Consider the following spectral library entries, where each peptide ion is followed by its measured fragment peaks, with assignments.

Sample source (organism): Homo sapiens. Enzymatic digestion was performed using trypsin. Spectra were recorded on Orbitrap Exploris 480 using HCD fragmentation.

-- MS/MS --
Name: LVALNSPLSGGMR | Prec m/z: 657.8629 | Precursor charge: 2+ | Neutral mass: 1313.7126
- 110.071 (18.2)
- 120.081 (24.4)
- 129.066 (9.4)
- 129.103 (19.9)
- 130.086 (8.8)
- 133.061 (13.9)
- 136.075 (15.2)
- 143.118 (15.5) int(VA-CO)
- 147.077 (9.8)
- 147.113 (15.1)
- 157.134 (23.5) int(AL-CO)
- 159.092 (11.5)
- 171.111 (12.5) int(VA)
- 171.150 (13.2)
- 173.128 (10.5) int(LS-CO)
- 175.119 (24.2) y1
- 185.129 (13.1) int(AL)
- 185.164 (67.6) a2
- 193.881 (8.5)
- 197.129 (12.1)
- 199.182 (7.9)
- 201.125 (8.3) int(LS)
- 213.159 (70.1) b2
- 214.156 (8.0)
- 225.157 (7.9)
- 284.196 (68.7) b3
- 299.170 (10.3) int(ALN)
- 373.190 (8.1)
- 398.242 (9.0)
- 420.202 (12.5) y4
- 507.241 (9.9) y5
- 620.322 (9.9) y6
- 652.002 (8.9)
- 665.287 (8.4)
- 708.866 (8.4)
- 717.368 (74.5) y7
- 756.428 (10.9)
- 759.406 (11.0)
- 804.398 (49.2) y8
- 842.484 (9.1)
- 865.949 (13.0)
- 869.530 (8.4)
- 901.429 (10.6) y9-NH3
- 918.443 (100.0) y9
- 1031.521 (43.6) y10
- 1085.538 (9.9) y11-NH3
- 1102.570 (67.2) y11
Probability: 0.99